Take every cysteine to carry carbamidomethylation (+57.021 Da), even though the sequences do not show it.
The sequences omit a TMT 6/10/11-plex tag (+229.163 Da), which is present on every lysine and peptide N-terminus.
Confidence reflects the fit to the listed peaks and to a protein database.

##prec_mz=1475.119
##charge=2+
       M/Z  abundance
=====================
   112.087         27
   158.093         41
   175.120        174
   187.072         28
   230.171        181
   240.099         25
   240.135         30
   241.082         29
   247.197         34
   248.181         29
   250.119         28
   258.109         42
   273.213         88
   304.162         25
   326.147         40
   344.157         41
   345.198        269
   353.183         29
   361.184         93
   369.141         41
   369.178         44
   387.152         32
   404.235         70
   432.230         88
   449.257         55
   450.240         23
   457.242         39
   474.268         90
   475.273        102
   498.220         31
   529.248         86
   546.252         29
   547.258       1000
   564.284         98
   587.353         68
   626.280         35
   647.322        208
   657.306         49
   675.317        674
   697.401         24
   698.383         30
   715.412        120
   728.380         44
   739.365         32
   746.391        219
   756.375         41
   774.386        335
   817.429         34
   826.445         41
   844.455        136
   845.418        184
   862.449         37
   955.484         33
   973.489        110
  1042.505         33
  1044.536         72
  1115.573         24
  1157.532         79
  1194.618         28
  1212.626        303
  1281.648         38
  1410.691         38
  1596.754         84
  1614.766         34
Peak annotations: 175.120 y(1) +R | 304.162 y(2) +E | 361.184 y(3) +G | 474.268 y(4) +L | 587.353 y(5) +L | 715.412 y(6) +Q | 844.455 y(7) +E | 1044.536 y(9) +AE | 1115.573 y(10) +A | 1212.626 y(11) +P | 345.198 b(1) +D | 432.230 b(2) +S | 547.258 b(3) +D | 675.317 b(4) +Q | 774.386 b(5) +V | 845.418 b(6) +A | 973.489 b(7) +Q | 158.093 y(1)-NH3 | 344.157 y(3)-NH3 | 457.242 y(4)-NH3 | 697.401 y(6)-H2O | 698.383 y(6)-NH3 | 826.445 y(7)-H2O | 1194.618 y(11)-H2O | 1281.648 y(12)-H3PO4 | 1410.691 y(13)-H3PO4 | 1596.754 y(15)-H3PO4 | 529.248 b(3)-H2O | 657.306 b(4)-H2O | 756.375 b(5)-H2O | 1042.505 b(8)-H3PO4 | 1157.532 b(9)-H3PO4 | 404.235 a(2) | 647.322 a(4) | 746.391 a(5) | 817.429 a(6) | 187.072 int(GE) | 240.099 int(EQ-H2O) | 240.135 int(PAA) | 258.109 int(EQ) | 369.141 int(EEQ-H2O) | 369.178 int(PAAE) | 387.152 int(EEQ) | 498.220 int(PAAEE) | 626.280 int(PAAEEQ) | 112.087 R-NH3 immonium | 230.171 intact tag
Matches: {"DSDQVAQS(+79.97)DGEES(+79.97)PAAEEQLLGER": 0.99}
Modified residues: phosphorylation on S8 and phosphorylation on S13 | Molecular formula: C110[13C]4H184N31[15N]O55P2 | Calculated monoisotopic mass: 2948.2165 Da | Protein: Protein transport protein Sec31A (Sec31a, Q3UPL0) | Protein's organism: Mus musculus | Neutral mass: 2948.223 Da

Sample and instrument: The sample material stems from Mus musculus. Islet proteins digested, TMT labeled, sequential TiO2 enrichment of phosphopeptides and formerly sialylated N-linked glycopeptides; LC-MS/MS on Orbitrap Fusion Lumos and Q Exactive HF.